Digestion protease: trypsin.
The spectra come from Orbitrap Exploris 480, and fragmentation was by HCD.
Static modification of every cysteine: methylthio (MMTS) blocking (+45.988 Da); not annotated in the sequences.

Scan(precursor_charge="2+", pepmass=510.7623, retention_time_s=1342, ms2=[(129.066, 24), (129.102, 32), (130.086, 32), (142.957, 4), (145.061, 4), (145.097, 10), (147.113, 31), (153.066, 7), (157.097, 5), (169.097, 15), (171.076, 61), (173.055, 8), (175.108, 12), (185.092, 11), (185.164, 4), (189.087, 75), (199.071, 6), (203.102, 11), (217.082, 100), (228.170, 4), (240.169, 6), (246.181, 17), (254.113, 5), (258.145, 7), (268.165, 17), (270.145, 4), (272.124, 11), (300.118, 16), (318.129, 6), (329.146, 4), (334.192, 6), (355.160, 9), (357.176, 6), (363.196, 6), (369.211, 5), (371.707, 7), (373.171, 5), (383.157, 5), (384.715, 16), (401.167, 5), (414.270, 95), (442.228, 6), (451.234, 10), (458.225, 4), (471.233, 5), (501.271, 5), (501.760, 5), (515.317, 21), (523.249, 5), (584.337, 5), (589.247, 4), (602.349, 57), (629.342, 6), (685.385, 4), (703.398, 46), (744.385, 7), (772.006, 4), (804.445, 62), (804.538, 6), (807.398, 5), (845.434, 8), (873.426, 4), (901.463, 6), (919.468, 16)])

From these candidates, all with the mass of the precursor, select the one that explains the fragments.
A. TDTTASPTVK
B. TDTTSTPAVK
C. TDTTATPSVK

Answer: B
Looking at matched b and y ions, we get 8 for A, 10 for B and 8 for C.

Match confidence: 99%
Assigned peaks: 147.11 = y1 | 246.18 = y2 | 414.27 = y4 | 515.32 = y5 | 602.35 = y6 | 703.40 = y7 | 804.45 = y8 | 919.47 = y9 | 217.08 = b2 | 318.13 = b3 | 129.10 = y1-H2O | 130.09 = y1-NH3 | 228.17 = y2-H2O | 584.34 = y6-H2O | 685.39 = y7-H2O | 901.46 = y9-H2O | 451.23 = y9-H2O 2+ | 199.07 = b2-H2O | 300.12 = b3-H2O | 401.17 = b4-H2O | 589.25 = b6-H2O | 189.09 = a2 | 501.76 = precursor-H2O 2+ | 169.10 = PA internal | 175.11 = TT-CO internal | 185.09 = TT-H2O internal | 203.10 = TT internal | 268.17 = PAV internal | 270.15 = TPA internal | 357.18 = STPA internal | 369.21 = TPAV internal